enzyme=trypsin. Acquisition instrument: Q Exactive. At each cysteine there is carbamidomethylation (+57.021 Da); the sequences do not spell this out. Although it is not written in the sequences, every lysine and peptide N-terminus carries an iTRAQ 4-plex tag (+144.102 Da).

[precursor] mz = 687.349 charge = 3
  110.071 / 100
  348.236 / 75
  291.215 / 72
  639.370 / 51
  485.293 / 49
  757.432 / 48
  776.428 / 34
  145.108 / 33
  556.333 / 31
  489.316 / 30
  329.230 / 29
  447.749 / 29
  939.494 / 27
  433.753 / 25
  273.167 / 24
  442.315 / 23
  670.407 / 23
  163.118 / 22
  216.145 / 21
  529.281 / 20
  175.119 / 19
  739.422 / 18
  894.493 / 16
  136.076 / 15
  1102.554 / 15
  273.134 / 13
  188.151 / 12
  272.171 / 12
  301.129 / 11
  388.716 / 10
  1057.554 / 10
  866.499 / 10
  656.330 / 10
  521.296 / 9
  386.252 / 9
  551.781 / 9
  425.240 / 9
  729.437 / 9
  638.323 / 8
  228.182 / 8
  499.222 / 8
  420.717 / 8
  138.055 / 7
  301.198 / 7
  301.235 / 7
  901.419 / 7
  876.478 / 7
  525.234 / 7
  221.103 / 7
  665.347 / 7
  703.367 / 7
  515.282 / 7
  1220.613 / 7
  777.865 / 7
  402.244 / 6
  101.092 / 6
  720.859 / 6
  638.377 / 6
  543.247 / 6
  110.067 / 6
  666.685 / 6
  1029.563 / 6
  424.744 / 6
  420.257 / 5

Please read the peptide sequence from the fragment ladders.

Taking the precursor at m/z 687.349 with its charge of 3+, we get a neutral mass of 2059.025 Da.

In the y series, reading runs from the C-terminus and begins at water plus a proton (19.018):
y1 291.215: +272.197 = K(+144.10)
y2 348.236: +57.021 = G
y3 485.293: +137.057 = H
y4 556.333: +71.040 = A
y5 703.367: +147.034 = M(+15.99)
From the final y ion to the whole peptide (MH+): 1356.67 = a stretch that the mass alone does not identify

With a proton (1.007) as the starting point, the b ladder from the N-terminus reads:
b1 216.145: +215.138 = A with the terminal +144.10
b2 329.230: +113.085 = L/I
b3 442.315: +113.085 = L/I
b ion 757.432: +315.117 = a gap consistent with E + W
b ion 894.493: +137.061 = H
b ion 1057.554: +163.061 = Y
b ion 1220.613: +163.059 = Y

Given the precursor mass, the b ion at 1220.613 and the y ion at 703.367 break bonds that are 137.06 apart: H

From these steps alone: ALL[315.117 Da]HYYHM[+15.9949]AHGK. Leu and Ile weigh the same, so both are written L.

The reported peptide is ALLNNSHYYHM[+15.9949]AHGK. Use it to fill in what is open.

The gap of 315.117 is NNS, calculated 315.118.
Whole peptide: calculated 2059.030 Da, measured 2059.025.

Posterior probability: 99%
Labelled peaks: 110.071 [Imm-H] | 136.076 [Imm-Y] | 145.108 [whole tag] | 188.151 [a1] | 216.145 [b1] | 273.134 [int HY-CO] | 291.215 [y1] | 301.129 [int HY] | 301.235 [a2] | 329.230 [b2] | 348.236 [y2] | 388.716 [y6-CH4SO^2+] | 420.717 [y6^2+] | 442.315 [b3] | 447.749 [b7^2+] | 485.293 [y3] | 529.281 [b8^2+] | 556.333 [y4] | 639.370 [y5-CH4SO] | 703.367 [y5] | 729.437 [a6] | 739.422 [b6-H2O] | 757.432 [b6] | 776.428 [y6-CH4SO] | 866.499 [a7] | 876.478 [b7-H2O] | 894.493 [b7] | 939.494 [y7-CH4SO] | 1029.563 [a8] | 1057.554 [b8] | 1102.554 [y8-CH4SO] | 1220.613 [b9]